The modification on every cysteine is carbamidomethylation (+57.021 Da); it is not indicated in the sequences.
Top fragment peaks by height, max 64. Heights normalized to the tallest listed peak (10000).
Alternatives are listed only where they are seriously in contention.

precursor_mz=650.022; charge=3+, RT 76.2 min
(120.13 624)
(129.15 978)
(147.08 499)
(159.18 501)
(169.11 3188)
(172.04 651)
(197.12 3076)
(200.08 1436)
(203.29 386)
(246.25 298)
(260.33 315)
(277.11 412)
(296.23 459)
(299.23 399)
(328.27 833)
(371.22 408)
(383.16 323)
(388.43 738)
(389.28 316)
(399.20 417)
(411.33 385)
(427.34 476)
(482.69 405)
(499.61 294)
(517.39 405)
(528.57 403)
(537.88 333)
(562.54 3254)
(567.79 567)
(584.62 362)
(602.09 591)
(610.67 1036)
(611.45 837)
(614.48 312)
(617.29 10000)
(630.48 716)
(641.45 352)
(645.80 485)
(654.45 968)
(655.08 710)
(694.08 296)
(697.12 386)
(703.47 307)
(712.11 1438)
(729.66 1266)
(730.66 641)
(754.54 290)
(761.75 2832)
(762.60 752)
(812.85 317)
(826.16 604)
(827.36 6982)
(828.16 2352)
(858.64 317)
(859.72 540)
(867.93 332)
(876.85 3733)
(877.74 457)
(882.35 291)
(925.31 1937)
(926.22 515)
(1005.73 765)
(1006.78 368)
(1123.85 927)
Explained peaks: 260.33 -> y2, 388.43 -> y4, 517.39 -> y5, 630.48 -> y6, 729.66 -> y7, 858.64 -> y8, 1005.73 -> y9, 654.45 -> y12++, 712.11 -> y13++, 761.75 -> y14++, 827.36 -> y15++, 876.85 -> y16++, 925.31 -> y17++, 617.29 -> y17+++, 197.12 -> b2, 427.34 -> b4, 641.45 -> b6, 610.67 -> b11++, 129.15 -> y1-H2O, 120.13 -> F immonium, 730.66 -> y7 isotope, 1006.78 -> y9 isotope
First choice: VPVMVDSSKFEVIEAGLK, 99%
Modifications: none
Matched intensity: 59%
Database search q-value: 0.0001
Precursor neutral mass: 1947.044 Da
Stretches of unproven order: S7-K9, A15-G16, L17-K18

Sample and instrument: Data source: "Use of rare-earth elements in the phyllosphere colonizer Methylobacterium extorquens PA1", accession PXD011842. The specimen is from Methylorubrum extorquens PA1. The digestion used trypsin. Spectra from Orbitrap Fusion, fragmentation method HCD. Fragments were measured at unit resolution, so match them within 0.5 m/z.